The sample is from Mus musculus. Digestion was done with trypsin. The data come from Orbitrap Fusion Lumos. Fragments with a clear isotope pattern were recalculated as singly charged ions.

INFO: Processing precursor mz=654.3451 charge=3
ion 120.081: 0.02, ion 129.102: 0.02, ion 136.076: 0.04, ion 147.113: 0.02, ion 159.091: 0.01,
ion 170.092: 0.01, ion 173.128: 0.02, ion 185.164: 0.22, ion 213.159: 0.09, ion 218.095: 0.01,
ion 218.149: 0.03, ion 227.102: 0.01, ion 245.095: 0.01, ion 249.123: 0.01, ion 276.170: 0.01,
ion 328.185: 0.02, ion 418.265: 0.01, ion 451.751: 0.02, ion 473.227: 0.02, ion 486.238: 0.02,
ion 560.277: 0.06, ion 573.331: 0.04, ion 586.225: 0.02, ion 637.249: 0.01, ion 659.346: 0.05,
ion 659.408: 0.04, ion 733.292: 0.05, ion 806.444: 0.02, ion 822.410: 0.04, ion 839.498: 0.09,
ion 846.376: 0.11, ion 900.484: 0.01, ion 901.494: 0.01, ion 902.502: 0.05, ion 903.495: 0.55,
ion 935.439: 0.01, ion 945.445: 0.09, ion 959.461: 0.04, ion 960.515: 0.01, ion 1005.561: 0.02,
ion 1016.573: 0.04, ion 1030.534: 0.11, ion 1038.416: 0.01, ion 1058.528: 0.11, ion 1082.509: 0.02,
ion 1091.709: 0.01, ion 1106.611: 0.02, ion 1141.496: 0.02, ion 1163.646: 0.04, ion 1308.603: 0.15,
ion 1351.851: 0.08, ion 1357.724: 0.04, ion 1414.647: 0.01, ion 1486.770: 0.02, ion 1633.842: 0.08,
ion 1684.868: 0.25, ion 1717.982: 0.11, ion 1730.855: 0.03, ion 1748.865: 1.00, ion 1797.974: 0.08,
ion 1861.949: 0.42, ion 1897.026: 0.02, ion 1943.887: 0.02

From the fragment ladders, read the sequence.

The precursor at m/z 654.3451 with charge 3+ has a neutral mass of 1960.013 Da.

y ladder from the C-terminus, baseline water + proton = 19.018:
y1 147.113: +128.095 = K
y2 218.149: +71.036 = A
y4 418.265: +200.116 = a gap, perhaps L/I + S, or T + V
y6 659.408: +241.143 = a gap, perhaps L/I + Q
y7 806.444: +147.036 = M(+15.99)
y8 903.495: +97.051 = P
y9 1016.573: +113.078 = L/I
y10 1163.646: +147.073 = F
y11 1357.724: +194.078 = H(+57.02)
y12 1486.770: +129.046 = E
y13 1633.842: +147.072 = F
y14 1748.865: +115.023 = D
y15 1861.949: +113.084 = L/I
Between the last y ion and the whole peptide (MH+): 99.07 = V

b ladder from the N-terminus, baseline proton = 1.007:
b2 213.159: +212.152 = a gap, perhaps L/I + V
b3 328.185: +115.026 = D
b 945.445: +617.260 = a gap that this step does not resolve
b 1058.528: +113.083 = L/I

The steps fix VLDFEH[+57.0215]FLPM[+15.9949][gap 241.143][gap 200.116]AK, where a mass stands for residues that they leave open. Leu and Ile weigh the same, so both are written L.

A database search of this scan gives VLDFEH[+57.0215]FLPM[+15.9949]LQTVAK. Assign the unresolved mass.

241.143 Da is LQ, whose residues add up to 241.143.
200.116 Da is TV, whose residues add up to 200.116.
The peptide's calculated mass is 1960.013 Da.

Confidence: highly likely, 85%
Interpreted peaks: 120.081 = Imm-F | 129.102 = y1-H2O | 147.113 = y1 | 185.164 = a2 | 213.159 = b2 | 218.149 = y2 | 245.095 = PM[+15.9949] internal | 328.185 = b3 | 418.265 = y4 | 473.227 = b7^2 | 486.238 = PM[+15.9949]LQ internal | 586.225 = DFEH[+57.0215] internal | 659.408 = y6 | 806.444 = y7 | 839.498 = y8-CH4SO | 903.495 = y8 | 945.445 = b7 | 1016.573 = y9 | 1030.534 = a8 | 1058.528 = b8 | 1163.646 = y10 | 1357.724 = y11 | 1486.770 = y12 | 1633.842 = y13 | 1684.868 = y14-CH4SO | 1730.855 = y14-H2O | 1748.865 = y14 | 1861.949 = y15